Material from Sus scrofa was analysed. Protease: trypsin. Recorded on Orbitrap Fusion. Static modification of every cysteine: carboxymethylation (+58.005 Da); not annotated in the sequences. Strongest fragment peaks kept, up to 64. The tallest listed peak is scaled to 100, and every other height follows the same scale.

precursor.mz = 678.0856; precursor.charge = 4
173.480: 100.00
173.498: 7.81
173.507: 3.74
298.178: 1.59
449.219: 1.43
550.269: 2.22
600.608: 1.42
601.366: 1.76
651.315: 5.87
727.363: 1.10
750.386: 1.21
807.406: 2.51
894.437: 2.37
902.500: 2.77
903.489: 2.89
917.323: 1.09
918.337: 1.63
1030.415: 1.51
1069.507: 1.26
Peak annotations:
m/z 449.219: y3
m/z 550.269: y4
m/z 651.315: y5
m/z 750.386: y6
m/z 807.406: y7
m/z 894.437: y8
m/z 298.178: b3-H2O
First choice: LTTPTYGDLNHLVSATMSGVTTCLR (strong)
Molecular formula: C115H189N31O40S2
Precursor mass error: -0.6 ppm
Cleavages seen: 6 of 24
Neutral mass: 2708.313 Da